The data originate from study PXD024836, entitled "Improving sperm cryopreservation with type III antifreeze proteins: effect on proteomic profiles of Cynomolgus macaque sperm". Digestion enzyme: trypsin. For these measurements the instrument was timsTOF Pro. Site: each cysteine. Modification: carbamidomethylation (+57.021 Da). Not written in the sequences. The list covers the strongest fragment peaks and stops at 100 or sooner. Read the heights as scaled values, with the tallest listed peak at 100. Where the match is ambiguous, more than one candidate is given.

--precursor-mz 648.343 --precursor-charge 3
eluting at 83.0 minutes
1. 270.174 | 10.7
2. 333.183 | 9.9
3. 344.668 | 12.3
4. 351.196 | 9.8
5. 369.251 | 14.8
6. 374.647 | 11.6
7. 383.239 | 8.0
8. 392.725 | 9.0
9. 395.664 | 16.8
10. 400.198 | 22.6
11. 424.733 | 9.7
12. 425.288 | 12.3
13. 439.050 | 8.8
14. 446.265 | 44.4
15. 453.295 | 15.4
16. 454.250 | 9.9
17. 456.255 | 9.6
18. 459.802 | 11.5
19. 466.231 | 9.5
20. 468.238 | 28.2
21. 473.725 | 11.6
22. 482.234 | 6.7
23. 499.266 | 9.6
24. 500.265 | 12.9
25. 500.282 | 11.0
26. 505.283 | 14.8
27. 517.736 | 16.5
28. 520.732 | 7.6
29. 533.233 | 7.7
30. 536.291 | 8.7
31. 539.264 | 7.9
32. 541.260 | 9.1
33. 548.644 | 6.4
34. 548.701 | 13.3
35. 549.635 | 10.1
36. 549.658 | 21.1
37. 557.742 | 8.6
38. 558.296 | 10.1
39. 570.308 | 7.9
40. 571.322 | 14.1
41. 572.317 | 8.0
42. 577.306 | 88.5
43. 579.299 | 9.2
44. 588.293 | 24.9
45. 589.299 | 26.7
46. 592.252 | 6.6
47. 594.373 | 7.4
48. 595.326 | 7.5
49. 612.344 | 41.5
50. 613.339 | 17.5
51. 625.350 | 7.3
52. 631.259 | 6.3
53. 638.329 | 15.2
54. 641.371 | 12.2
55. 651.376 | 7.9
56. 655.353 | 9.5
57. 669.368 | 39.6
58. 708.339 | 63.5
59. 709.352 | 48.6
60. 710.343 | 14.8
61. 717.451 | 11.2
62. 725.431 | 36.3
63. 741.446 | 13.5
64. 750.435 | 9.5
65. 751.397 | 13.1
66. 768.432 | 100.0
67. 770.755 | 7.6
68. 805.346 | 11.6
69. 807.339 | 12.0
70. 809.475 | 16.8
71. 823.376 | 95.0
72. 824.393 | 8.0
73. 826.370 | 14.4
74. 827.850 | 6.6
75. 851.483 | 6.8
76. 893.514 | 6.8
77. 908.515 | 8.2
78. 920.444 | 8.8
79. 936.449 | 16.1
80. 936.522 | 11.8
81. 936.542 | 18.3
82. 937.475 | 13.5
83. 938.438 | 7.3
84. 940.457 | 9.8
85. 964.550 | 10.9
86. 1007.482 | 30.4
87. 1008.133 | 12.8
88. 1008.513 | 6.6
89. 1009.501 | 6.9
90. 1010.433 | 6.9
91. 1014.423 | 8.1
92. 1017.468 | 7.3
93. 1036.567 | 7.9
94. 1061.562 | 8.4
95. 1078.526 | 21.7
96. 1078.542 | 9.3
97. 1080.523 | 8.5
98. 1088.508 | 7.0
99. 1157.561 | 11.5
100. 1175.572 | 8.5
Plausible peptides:
#1 [Carbamyl]-LPKMVGVPAALDMMLTGR: 55%
#2 LPK[Carbamyl]MVGVPAALDMMLTGR: 25%
Too few site-determining ions to place the modification firmly.
Precursor neutral mass: 1942.007 Da
Marked peaks under the best match: y3 (333.183) | b8-NH3 2+ (424.733) | y4 (446.265) | int PKMV (456.255) | int PAALD (468.238) | y5 (577.306) | y11 2+ (588.293) | b5-NH3 (595.326) | b5 (612.344) | a6 (641.371) | b6 (669.368) | y6 (708.339) | b7-H2O (750.435) | b7-NH3 (751.397) | b7 (768.432) | y7-H2O (805.346) | y7 (823.376) | y8 (936.449) | b9 (936.522) | y9 (1007.482) | y10 (1078.542) | y11-H2O (1157.561) | y11 (1175.572)